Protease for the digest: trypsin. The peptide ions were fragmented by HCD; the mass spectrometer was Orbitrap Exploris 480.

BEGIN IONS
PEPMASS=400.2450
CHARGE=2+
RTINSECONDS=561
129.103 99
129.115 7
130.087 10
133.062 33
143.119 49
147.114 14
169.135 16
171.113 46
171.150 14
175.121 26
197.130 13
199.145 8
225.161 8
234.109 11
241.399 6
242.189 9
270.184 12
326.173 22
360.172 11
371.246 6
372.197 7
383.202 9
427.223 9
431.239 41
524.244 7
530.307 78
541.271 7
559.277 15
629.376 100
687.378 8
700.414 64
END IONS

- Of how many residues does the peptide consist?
  The peptide is 7 residues long.

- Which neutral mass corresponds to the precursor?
  Using (m/z − 1.00728) × 2, the mass is 798.475 Da.

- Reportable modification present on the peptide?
  None.

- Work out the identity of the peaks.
  175.121 y1+ | 431.239 y3+ | 530.307 y4+ | 629.376 y5+ | 700.414 y6+ | 171.113 b2+ | 270.184 b3+ | 143.119 a2+ | 242.189 a3+ | 171.150 int(VV-CO) | 199.145 int(VV) | 129.115 imm. R

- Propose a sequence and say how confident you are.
  VAVVQQR
Confidence: near certain

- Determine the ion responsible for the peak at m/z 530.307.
  m/z 530.307 is y4+: the last 4 residues (VQQR), charge 1+.

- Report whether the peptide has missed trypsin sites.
  Missed cleavages: none.

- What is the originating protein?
  Nucleotidyl transferase AbiEii/AbiGii toxin family protein (C3Y92_13730, A0A4P6HNJ9, Solidesulfovibrio carbinolicus), residues 129 to 135.